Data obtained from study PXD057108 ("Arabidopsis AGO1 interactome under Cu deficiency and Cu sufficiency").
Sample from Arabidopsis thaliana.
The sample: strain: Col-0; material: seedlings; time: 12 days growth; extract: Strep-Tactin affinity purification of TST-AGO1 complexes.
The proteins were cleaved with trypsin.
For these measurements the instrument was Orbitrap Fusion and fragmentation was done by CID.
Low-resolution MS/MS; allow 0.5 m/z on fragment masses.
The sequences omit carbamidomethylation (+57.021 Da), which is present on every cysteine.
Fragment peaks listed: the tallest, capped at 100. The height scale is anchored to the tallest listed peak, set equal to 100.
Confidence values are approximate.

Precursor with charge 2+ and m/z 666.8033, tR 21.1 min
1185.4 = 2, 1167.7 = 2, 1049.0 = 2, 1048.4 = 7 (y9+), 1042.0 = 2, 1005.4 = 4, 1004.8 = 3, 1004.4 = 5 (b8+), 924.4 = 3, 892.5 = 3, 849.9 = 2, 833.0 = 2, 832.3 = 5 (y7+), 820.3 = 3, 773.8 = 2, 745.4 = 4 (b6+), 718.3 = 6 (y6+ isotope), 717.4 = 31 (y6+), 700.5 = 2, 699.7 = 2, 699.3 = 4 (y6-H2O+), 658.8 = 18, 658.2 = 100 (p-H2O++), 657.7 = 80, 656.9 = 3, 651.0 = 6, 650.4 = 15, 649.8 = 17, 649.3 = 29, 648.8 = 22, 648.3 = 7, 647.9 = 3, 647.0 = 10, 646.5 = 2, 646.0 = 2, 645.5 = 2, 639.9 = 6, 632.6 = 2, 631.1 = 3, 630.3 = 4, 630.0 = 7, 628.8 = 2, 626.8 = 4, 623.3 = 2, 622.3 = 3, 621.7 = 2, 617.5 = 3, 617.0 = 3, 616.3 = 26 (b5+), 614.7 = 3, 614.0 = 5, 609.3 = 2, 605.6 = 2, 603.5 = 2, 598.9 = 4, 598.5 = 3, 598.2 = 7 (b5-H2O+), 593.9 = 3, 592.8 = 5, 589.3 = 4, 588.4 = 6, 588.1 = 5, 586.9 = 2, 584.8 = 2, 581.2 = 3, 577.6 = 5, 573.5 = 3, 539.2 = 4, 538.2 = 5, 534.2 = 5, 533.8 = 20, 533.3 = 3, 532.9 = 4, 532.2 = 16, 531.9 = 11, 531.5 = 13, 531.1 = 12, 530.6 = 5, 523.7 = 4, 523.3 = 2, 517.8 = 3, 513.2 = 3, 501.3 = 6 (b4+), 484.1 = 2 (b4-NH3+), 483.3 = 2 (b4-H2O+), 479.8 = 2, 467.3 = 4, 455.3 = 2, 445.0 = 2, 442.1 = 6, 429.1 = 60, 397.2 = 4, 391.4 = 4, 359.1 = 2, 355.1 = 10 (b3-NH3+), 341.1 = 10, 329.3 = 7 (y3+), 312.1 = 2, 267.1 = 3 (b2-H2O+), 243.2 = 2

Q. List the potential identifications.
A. QRSEDEMQPGR [near certain]